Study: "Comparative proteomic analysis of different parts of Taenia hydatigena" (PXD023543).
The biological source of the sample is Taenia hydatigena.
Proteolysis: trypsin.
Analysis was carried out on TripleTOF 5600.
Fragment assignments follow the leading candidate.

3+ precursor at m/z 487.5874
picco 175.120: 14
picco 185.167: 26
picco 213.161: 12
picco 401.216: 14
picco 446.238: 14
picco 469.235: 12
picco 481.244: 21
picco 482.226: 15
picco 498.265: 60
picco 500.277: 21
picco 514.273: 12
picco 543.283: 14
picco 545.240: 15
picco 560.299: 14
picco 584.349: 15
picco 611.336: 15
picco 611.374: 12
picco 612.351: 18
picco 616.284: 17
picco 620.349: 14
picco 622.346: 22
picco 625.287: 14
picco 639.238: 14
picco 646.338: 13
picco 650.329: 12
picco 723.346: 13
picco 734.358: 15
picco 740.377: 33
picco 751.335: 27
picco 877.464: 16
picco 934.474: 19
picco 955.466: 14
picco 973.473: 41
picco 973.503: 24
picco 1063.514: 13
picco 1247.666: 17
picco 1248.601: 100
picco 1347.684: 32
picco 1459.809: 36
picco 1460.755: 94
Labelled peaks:
175.120,y1
185.167,a2
213.161,b2
401.216,y3
481.244,y4-NH3
498.265,y4
616.284,y11-NH3²⁺
877.464,y7
934.474,y8
1063.514,y9
1248.601,y11
1347.684,y12
1460.755,precursor
Rank 1: LVNAEGHELPPER (99%)
Mods: none; Formula: C63H101N19O21; Theoretical neutral mass: 1459.7419 Da; Mass error: -1.1 ppm; Share of listed intensity explained: 47%; Bonds covered: 8 of 12; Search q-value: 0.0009; From protein: Basement membrane-specific heparan sulfate proteoglycan core protein (TcWFU_005152, A0ABR4QRE0); Residues: 6814-6826; Residues the ladder does not order: N3-A4, H7-L9, P11-E12